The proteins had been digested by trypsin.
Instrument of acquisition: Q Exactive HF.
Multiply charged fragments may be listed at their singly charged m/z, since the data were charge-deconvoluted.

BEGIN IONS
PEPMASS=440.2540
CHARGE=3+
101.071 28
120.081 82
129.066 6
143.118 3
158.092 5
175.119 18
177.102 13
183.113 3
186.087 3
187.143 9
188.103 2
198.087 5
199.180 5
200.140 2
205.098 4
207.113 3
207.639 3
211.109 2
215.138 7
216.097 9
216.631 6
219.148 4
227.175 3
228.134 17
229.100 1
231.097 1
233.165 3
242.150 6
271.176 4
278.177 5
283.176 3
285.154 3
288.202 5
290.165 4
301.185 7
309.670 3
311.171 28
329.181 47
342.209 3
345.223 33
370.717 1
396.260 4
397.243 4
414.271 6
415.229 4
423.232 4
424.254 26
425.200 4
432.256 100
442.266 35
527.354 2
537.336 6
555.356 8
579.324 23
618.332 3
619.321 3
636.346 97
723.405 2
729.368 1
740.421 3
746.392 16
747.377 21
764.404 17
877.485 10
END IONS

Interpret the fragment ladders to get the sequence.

From precursor m/z 440.2540 and charge 3+, the neutral mass comes to 1317.740 Da.

From a start of water plus a proton (19.018), the y ions read from the C-terminal end:
y1 175.119: +156.101 = R
y2 288.202: +113.083 = L/I
y3 345.223: +57.021 = G
y4 432.256: +87.033 = S
y5 579.324: +147.068 = F
y6 636.346: +57.022 = G
y7 764.404: +128.058 = Q
y8 877.485: +113.081 = L/I
Last y -> MH+ (whole peptide): 441.26 = an open gap

b series from the N-terminal end, starting value H+ (1.007):
b2 228.134: +227.127 = perhaps A + R, or L/I + N, or Q + V (order unknown)
b3 329.181: +101.047 = T
b4 442.266: +113.085 = L/I

Putting the steps together: [227.127]TLLQGFSGLR. This is not a full sequence. Any L could be I.

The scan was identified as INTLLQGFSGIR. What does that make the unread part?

227.127 = IN (calculated 227.127)
Its calculated mass is 1317.740 Da, and the precursor gives 1317.740.

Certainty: confident, 99%
Marked peaks: 101.071 = imm. Q, 120.081 = imm. F, 158.092 = y(1)-NH3, 175.119 = y(1), 177.102 = int. GF-CO, 186.087 = int. QG, 187.143 = int. TL-CO, 188.103 = int. NT-CO, 198.087 = int. NT-H2O, 199.180 = int. LL-CO, 200.140 = a(2), 205.098 = int. GF, 211.109 = b(2)-NH3, 215.138 = int. TL, 216.097 = int. NT, 216.631 = y(4)++, 227.175 = int. LL, 228.134 = b(2), 242.150 = int. LQ, 271.176 = y(2)-NH3, 288.202 = y(2), 290.165 = y(5)++, 301.185 = a(3), 309.670 = y(6)-H2O++, 311.171 = b(3)-H2O, 329.181 = b(3), 345.223 = y(3), 414.271 = a(4), 415.229 = y(4)-NH3, 424.254 = b(4)-H2O, 432.256 = y(4), 442.266 = b(4), 537.336 = b(5)-H2O, 579.324 = y(5), 618.332 = y(6)-H2O, 619.321 = y(6)-NH3, 636.346 = y(6), 723.405 = b(7)-NH3, 746.392 = y(7)-H2O, 747.377 = y(7)-NH3, 764.404 = y(7), 877.485 = y(8)